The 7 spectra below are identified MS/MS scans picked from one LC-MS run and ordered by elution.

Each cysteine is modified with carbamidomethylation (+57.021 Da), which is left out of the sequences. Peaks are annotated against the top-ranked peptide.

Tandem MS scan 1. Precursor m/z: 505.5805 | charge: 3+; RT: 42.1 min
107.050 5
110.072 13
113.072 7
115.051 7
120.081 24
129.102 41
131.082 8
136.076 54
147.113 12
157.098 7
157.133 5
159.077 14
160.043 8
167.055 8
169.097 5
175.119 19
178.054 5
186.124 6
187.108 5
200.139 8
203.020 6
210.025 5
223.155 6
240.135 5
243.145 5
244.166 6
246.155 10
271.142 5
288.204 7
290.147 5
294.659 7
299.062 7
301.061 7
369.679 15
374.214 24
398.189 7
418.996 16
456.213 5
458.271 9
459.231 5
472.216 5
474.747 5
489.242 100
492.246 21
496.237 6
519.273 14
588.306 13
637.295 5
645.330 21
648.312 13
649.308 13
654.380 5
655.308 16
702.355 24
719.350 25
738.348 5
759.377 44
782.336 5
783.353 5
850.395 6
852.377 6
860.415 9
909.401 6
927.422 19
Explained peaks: {"489.242": "y4+", "136.076": "Y immonium", "759.377": "y8+", "129.102": "GV-CO internal", "120.081": "F immonium", "374.214": "y3+", "702.355": "y7+", "645.330": "y6+", "492.246": "b4+", "927.422": "b9+", "175.119": "y1+", "655.308": "b5+", "369.679": "b6-H2O++", "588.306": "y5+", "246.155": "y2+", "860.415": "y9+", "115.051": "GG internal", "294.659": "y5++", "157.098": "GV internal", "398.189": "b7-H2O++", "909.401": "b9-H2O+", "637.295": "b5-H2O+", "472.216": "y4-NH3+", "738.348": "b6-H2O+", "271.142": "GGGV internal"}
Rank 1: KTDFYTGGGVDQAR (0.99)
Probably co-isolated: GTMAELCAR, 2+, precursor 504.73. Ions: b2+ 159.077, y4+ 519.273, y5+ 648.312, y6+ 719.350, y7+ 850.395

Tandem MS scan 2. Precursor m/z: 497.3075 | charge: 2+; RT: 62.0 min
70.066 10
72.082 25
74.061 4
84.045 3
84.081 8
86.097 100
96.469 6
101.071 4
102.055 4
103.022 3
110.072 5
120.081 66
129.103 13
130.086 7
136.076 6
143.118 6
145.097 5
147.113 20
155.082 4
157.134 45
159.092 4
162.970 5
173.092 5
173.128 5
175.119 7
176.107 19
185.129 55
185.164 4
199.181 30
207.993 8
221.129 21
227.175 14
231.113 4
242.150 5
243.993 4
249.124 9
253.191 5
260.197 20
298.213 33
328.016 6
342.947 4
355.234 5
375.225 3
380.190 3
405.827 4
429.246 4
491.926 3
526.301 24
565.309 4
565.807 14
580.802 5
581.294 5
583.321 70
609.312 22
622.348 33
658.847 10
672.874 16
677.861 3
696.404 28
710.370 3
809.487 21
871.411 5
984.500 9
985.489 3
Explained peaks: {"86.097": "L/I immonium", "583.321": "y7+", "185.129": "b2+", "157.134": "a2+", "298.213": "b3+", "199.181": "IL-CO internal", "696.404": "y8+", "526.301": "y6+", "809.487": "y9+", "147.113": "y1+", "227.175": "IL internal", "129.103": "y1-H2O+", "70.066": "P immonium", "84.081": "K-NH3 immonium", "130.086": "y1-NH3+", "155.082": "GP internal", "429.246": "y5+", "380.190": "PPGAG internal"}
Rank 1: AILIGPPGAGK (0.99)

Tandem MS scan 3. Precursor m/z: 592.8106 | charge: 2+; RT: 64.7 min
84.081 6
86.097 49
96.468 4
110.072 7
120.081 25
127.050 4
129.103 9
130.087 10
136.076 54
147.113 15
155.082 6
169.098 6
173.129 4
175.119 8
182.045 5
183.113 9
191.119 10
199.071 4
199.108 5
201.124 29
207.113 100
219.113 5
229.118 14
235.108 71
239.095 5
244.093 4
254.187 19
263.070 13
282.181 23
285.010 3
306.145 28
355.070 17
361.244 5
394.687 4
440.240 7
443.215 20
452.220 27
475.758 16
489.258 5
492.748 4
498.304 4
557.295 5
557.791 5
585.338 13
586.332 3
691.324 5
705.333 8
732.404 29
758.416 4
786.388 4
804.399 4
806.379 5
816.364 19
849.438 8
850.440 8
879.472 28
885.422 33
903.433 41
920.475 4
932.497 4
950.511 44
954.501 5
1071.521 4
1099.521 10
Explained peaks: {"207.113": "a2+", "235.108": "b2+", "136.076": "Y immonium", "86.097": "L/I immonium", "950.511": "y8+", "732.404": "y6+", "879.472": "y7+", "306.145": "b3+", "120.081": "F immonium", "475.758": "y8++", "147.113": "y1+", "585.338": "y5+", "130.087": "y1-NH3+", "191.119": "AF-CO internal", "129.103": "y1-H2O+", "110.072": "H immonium", "440.240": "y7++", "84.081": "K-NH3 immonium", "219.113": "AF internal", "557.791": "y9++ isotope", "361.244": "y3+", "557.295": "y9++", "498.304": "y4+", "932.497": "y8-H2O+"}
Rank 1: AYAFFSHTIK (0.99)

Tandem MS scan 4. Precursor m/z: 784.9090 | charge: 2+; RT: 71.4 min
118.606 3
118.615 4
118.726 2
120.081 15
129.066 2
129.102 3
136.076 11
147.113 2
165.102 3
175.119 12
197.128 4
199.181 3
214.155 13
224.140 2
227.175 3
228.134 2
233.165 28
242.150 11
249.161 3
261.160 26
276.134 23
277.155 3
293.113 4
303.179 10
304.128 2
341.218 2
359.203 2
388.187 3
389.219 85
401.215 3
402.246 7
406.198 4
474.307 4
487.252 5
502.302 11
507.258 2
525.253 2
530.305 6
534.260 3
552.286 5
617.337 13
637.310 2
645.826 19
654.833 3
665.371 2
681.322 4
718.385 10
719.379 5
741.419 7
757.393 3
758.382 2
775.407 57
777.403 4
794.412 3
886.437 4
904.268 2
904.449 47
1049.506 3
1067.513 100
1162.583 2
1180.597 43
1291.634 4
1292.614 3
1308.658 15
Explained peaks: {"1067.513": "y9+", "389.219": "b3+", "775.407": "y7+", "904.449": "y8+", "1180.597": "y10+", "233.165": "a2+", "261.160": "b2+", "276.134": "FQ internal", "645.826": "y11-H2O++", "1308.658": "y11+", "120.081": "F immonium", "617.337": "y5+", "214.155": "QI-CO internal", "175.119": "y1+", "502.302": "b4+", "136.076": "Y immonium", "242.150": "QI internal", "718.385": "y6+", "303.179": "y2+", "402.246": "y3+", "530.305": "y4+", "552.286": "FQIY internal", "474.307": "a4+", "293.113": "YE internal", "886.437": "y8-H2O+", "406.198": "IYE internal", "1291.634": "y11-NH3+", "654.833": "y11++", "534.260": "y9++", "1049.506": "y9-H2O+", "757.393": "y7-H2O+", "277.155": "IY internal", "388.187": "IYE-H2O internal", "249.161": "IY-CO internal", "794.412": "b6+", "1162.583": "y10-H2O+", "525.253": "y9-H2O++", "758.382": "y7-NH3+", "228.134": "QV internal", "665.371": "b5+"}
Rank 1: IFQIYEGTSQVQR (0.99)

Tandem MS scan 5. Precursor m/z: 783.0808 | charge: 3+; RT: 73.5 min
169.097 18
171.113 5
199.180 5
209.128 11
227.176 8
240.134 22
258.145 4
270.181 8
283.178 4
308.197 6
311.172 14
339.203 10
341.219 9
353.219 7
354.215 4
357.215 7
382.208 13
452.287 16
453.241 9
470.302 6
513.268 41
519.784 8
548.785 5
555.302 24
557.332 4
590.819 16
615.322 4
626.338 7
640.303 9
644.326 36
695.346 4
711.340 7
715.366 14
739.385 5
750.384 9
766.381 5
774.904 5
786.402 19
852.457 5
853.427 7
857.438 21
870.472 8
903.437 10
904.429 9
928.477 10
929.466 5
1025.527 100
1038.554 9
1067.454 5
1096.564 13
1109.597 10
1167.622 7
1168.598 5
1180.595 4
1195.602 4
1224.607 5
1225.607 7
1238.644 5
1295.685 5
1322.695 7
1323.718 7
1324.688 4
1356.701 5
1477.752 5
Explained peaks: {"1025.527": "y11+", "513.268": "y11++", "644.326": "y6+", "240.134": "AAP internal", "857.438": "y9+", "786.402": "y8+", "169.097": "AP internal", "452.287": "b5-H2O+", "311.172": "AAPA internal", "715.366": "y7+", "382.208": "PAAAA internal", "1096.564": "y12+", "928.477": "y10+", "1109.597": "b14+", "339.203": "b4-H2O+", "1038.554": "b13+", "870.472": "b11+", "270.181": "b3+", "357.215": "b4+", "1322.695": "b17+", "470.302": "b5+", "774.904": "y18++", "1238.644": "y14+", "739.385": "y17++", "1477.752": "y17+", "171.113": "b2+", "548.785": "y12++", "852.457": "b11-H2O+", "258.145": "y2-H2O+", "557.332": "b6+"}
Rank 1: GLVSISGGGAAPAAAAAPAAAAPAAEEK (0.99)

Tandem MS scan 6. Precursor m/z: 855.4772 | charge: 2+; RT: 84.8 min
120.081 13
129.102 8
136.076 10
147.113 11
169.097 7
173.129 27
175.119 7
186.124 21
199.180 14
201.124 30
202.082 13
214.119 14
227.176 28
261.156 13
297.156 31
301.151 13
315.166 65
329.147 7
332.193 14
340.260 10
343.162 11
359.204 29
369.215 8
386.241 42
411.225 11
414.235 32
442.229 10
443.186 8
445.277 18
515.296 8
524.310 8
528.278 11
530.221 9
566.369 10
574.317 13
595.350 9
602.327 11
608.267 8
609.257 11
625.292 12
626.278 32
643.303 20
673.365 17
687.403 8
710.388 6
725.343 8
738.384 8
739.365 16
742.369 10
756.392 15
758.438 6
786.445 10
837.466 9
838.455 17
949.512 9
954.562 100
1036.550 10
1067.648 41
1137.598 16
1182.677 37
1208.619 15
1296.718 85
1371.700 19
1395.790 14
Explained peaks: {"954.562": "y9+", "1296.718": "y12+", "315.166": "b3+", "386.241": "a4+", "1067.648": "y10+", "1182.677": "y11+", "626.278": "b6-NH3+", "414.235": "b4+", "297.156": "b3-H2O+", "201.124": "b2+", "173.129": "a2+", "186.124": "NV-CO internal", "643.303": "b6+", "445.277": "y4+", "739.365": "b7-NH3+", "756.392": "b7+", "332.193": "y3+", "214.119": "NV internal", "1395.790": "y13+", "261.156": "y2+", "301.151": "SNV internal", "574.317": "y5+", "202.082": "SN internal", "625.292": "b6-H2O+", "343.162": "NDI internal", "528.278": "b5+", "411.225": "PALE internal", "147.113": "y1+", "442.229": "VNDI internal", "595.350": "PALELA internal", "443.186": "NVND internal", "524.310": "PALEL internal", "129.102": "y1-H2O+", "687.403": "y6+", "738.384": "b7-H2O+", "329.147": "VND internal", "169.097": "PA internal", "758.438": "y7+"}
Rank 1: ISNVNDIVPALELANK (0.98)

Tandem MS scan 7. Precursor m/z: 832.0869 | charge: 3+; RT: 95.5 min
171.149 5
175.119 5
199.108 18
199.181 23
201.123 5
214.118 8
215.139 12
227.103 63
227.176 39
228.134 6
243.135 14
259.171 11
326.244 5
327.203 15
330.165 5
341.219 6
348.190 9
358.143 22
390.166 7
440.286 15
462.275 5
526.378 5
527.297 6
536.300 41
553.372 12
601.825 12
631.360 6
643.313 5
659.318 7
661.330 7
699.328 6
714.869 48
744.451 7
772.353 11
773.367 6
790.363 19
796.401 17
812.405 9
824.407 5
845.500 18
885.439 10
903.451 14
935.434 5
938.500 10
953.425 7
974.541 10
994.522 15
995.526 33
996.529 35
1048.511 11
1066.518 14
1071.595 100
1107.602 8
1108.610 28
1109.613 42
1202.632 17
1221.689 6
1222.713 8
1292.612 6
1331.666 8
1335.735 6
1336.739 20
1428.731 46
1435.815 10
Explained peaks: {"1071.595": "y9+", "227.103": "PE internal", "714.869": "y12++", "1428.731": "y12+", "536.300": "y9++", "227.176": "LL internal", "199.181": "LL-CO internal", "358.143": "PEM internal", "790.363": "b7+", "199.108": "PE-CO internal", "845.500": "y7+", "1202.632": "y10+", "796.401": "y13++", "1066.518": "b9+", "243.135": "b2+", "903.451": "b8+", "601.825": "y10++", "215.139": "a2+", "772.353": "b7-H2O+", "1048.511": "b9-H2O+", "974.541": "y8+", "885.439": "b8-H2O+", "1331.666": "y11+", "659.318": "b6+", "744.451": "y6+", "390.166": "YPE internal", "631.360": "y5+", "527.297": "y9-H2O++", "1292.612": "b11+", "201.123": "SI internal", "330.165": "b3+"}
Rank 1: IESSIEMLYPEMPETLEELLK (0.99)

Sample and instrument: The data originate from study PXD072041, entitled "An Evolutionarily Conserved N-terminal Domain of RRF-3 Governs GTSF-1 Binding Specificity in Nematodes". The study covers Caenorhabditis briggsae and Pristionchus pacificus. The study tests whether the nematode GTSF-1 binds the RNA-dependent RNA polymerase RRF-3, rather than PIWI, across nematode species, and maps the binding domain. Immunoprecipitation with mass spectrometry of GTSF-1 from gravid adult lysates of C. briggsae and P. pacificus was compared with rabbit IgG control pull-downs or gtsf-1 deletion animals, with 4 biological replicates. Sample conditions: material: whole animals (gravid adults); genotype: wild type; treatment: IgG control (rabbit IgG); time: adult; extract: immunoprecipitation. The protease here was trypsin. The measurements used Q Exactive Plus as the mass spectrometer and HCD for fragmentation.